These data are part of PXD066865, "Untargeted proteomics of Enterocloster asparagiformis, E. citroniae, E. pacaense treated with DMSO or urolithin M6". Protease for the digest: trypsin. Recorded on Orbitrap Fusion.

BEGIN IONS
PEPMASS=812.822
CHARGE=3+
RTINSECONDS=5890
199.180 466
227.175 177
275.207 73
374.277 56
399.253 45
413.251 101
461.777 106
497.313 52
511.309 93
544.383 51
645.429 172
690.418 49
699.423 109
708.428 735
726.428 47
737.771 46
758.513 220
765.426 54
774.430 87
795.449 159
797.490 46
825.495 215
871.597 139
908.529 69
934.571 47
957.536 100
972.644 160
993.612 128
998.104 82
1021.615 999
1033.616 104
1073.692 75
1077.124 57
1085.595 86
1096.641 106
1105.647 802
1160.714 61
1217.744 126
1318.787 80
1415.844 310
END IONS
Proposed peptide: LIGSAQRVPVPTGSTTILTAVVKK
Conf.: almost certain, 99%
Elemental formula: C109H194N30O32
Monoisotopic mass: 2435.4475 Da
Share of listed intensity explained: 86%
Cleavages seen: 18 of 23
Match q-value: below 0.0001
Order not shown by the fragments: G3-S4, Q6-R7, A20-V21
Ion assignments:
1021.615: b10
1105.647: y22++
708.428: y14++
199.180: a2
1415.844: y14
758.513: y7
825.495: b8
227.175: b2
645.429: y6
972.644: y9
871.597: y8
1217.744: y12
699.423: y14-H2O++
461.777: b9++
1096.641: y22-H2O++
1033.616: y20++
413.251: b8++
511.309: b10++
774.430: b16-H2O++
998.104: y19++
1318.787: y13
1073.692: y10
275.207: y2
1160.714: y11
374.277: y3
544.383: y5
726.428: b7